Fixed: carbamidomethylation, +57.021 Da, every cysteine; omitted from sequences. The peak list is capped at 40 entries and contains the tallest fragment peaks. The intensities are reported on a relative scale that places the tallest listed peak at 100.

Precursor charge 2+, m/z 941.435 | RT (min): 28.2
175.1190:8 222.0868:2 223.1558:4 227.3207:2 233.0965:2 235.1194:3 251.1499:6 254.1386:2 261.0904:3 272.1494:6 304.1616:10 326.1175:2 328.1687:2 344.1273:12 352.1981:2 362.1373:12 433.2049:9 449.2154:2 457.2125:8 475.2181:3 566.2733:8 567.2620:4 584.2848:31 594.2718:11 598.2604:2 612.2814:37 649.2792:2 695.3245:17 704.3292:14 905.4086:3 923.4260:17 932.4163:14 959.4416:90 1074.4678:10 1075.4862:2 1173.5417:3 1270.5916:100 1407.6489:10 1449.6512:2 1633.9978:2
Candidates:
  EMTLHPVDPNVTDEER (99%)
Theoretical neutral mass: 1880.8574 Da; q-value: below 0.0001; Protein's organism: Myxococcus xanthus; Precursor neutral mass: 1880.855 Da; Stretches of unproven order: E1-M2, P9-V11, T12-D13
Interpreted peaks:
1270.5916,y11
959.4416,y8
612.2814,b5
584.2848,a5
923.4260,b8
695.3245,y12-H2O 2+
704.3292,y12 2+
344.1273,b3-H2O
362.1373,b3
594.2718,b5-H2O
304.1616,y2
1407.6489,y12
1074.4678,y9
433.2049,y3
175.1190,y1
457.2125,b4-H2O
251.1499,int. LH
223.1558,int. LH-CO
1173.5417,y10
261.0904,b2
235.1194,int. HP
475.2181,b4
449.2154,int. HPVD
352.1981,int. TLH
233.0965,a2
649.2792,y5

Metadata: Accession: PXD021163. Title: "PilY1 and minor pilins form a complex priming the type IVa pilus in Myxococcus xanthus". The sample originates from Myxococcus xanthus DK 1622. The sample: strain: DK1622 derivative. The enzyme used for digestion was trypsin. The measurements were made on Q Exactive.